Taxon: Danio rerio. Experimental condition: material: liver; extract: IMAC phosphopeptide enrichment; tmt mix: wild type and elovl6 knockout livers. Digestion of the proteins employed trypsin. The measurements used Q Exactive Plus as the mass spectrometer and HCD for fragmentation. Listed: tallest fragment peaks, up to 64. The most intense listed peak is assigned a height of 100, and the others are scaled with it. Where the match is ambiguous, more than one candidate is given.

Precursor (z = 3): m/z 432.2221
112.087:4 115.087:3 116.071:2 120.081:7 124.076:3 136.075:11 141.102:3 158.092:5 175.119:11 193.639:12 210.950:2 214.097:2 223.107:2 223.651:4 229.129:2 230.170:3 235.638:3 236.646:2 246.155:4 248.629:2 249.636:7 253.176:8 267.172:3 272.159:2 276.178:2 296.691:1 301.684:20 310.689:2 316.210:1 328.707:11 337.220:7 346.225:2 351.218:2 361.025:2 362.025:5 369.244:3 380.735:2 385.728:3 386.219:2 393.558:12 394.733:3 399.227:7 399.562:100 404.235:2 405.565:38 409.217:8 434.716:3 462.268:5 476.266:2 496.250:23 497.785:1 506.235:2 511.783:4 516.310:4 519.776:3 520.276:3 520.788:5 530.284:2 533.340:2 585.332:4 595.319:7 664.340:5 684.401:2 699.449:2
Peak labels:
175.119	y1 +R
246.155	y2 +A
409.217	y3 +Y
496.250	y4 +S
248.629	y4^2
595.319	y5 +V
193.639	b1^2 +[+229.1629]-R
533.340	b2 +F
267.172	b2^2
158.092	y1-NH3
229.129	y2-NH3
664.340	y6-H3PO4
516.310	b2-NH3
301.684	b3-H3PO4^2
351.218	b4-H3PO4^2
394.733	b5-H3PO4^2
434.716	b5-H2O^2
476.266	b6-H3PO4^2
511.783	b7-H3PO4^2
399.562	prec-H3PO4^3
112.087	imm R-NH3
120.081	imm F
136.075	imm Y
230.170	tag ion
Call: [+229.1629]-RFS[+79.9663]VSYAR 99%
Calculated monoisotopic mass: 1293.6434 Da | Precursor error: +0.8 ppm | Intensity explained: 59% | Bond coverage: 7 of 7 | Protein match: Inositol hexakisphosphate and diphosphoinositol-pentakisphosphate kinase 1 isoform X1 (ppip5k1b, A0AC58IY18) | Position in protein: 1064-1071 | Taxon: Danio rerio | Neutral mass: 1293.644 Da | Residues the ladder does not order: none